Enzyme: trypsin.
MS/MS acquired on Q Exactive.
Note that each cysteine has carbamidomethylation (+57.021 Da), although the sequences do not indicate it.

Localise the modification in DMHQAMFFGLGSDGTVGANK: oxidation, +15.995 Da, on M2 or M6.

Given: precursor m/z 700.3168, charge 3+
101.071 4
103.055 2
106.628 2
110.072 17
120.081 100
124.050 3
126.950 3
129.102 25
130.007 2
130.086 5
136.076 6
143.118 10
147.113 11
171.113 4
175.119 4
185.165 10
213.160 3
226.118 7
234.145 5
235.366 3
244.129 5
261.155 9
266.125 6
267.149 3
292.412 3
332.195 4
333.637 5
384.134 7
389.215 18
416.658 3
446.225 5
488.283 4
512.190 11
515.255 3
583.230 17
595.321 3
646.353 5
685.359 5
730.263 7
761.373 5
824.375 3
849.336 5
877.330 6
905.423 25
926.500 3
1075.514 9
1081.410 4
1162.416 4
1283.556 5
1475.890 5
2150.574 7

The peptide is DMHQAM[+15.9949]FFGLGSDGTVGANK; the site is M6. The ions b3 at 384.134, b4 at 512.190 and b5 at 583.230 fit M6 and not M2.

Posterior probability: 99%
Peak identities: 120.081 F immonium | 905.423 y10 | 129.102 y1-H2O | 389.215 y4 | 583.230 b5 | 110.072 H immonium | 512.190 b4 | 147.113 y1 | 143.118 GL-CO internal | 261.155 y2 | 730.263 b6 | 384.134 b3 | 877.330 b7 | 266.125 HQ internal | 130.086 y1-NH3 | 646.353 y7 | 244.129 y2-NH3 | 761.373 y8 | 849.336 a7 | 1081.410 b9 | 488.283 y5 | 171.113 GL internal | 332.195 y3 | 101.071 Q immonium